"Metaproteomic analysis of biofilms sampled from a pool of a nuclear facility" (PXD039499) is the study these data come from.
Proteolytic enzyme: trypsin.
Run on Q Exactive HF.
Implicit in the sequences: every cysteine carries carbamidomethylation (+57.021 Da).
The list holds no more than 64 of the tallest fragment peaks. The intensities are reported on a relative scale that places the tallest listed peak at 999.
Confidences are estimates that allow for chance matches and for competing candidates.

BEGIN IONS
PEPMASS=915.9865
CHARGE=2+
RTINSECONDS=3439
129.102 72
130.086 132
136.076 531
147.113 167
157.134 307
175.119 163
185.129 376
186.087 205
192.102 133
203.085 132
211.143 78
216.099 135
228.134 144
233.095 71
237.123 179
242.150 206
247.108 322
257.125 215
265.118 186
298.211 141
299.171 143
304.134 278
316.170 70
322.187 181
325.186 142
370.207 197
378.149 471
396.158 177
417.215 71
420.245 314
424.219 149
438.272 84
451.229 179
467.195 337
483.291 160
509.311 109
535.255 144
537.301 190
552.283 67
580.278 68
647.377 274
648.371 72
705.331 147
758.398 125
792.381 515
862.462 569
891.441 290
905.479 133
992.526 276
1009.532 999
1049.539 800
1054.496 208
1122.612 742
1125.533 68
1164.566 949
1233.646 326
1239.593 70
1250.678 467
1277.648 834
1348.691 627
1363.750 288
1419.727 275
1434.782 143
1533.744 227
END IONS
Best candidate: ALLNAALDGSLNQVEFR, probability 0.99
Theoretical neutral mass: 1829.9636 Da | Matched intensity: 38% | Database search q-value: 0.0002
Peaks accounted for: 175.119 is y1 | 322.187 is y2 | 451.229 is y3 | 905.479 is y7 | 992.526 is y8 | 1049.539 is y9 | 1164.566 is y10 | 1277.648 is y11 | 1348.691 is y12 | 1419.727 is y13 | 1533.744 is y14 | 185.129 is b2 | 298.211 is b3 | 483.291 is b5 | 537.301 is b6-NH3 | 157.134 is a2 | 257.125 is int(NAA) | 299.171 is int(LNA) | 370.207 is int(LNAA)
Probably co-isolated: YTMALQIFSQGGISSVK, charge 2, m/z 915.48; its peaks: 147.113 is y1 | 265.118 is b2 | 396.158 is b3 | 420.245 is y4 | 467.195 is b4 | 580.278 is b5 | 647.377 is y7 | 862.462 is y9 | 1009.532 is y10 | 1122.612 is y11 | 1250.678 is y12 | 1363.750 is y13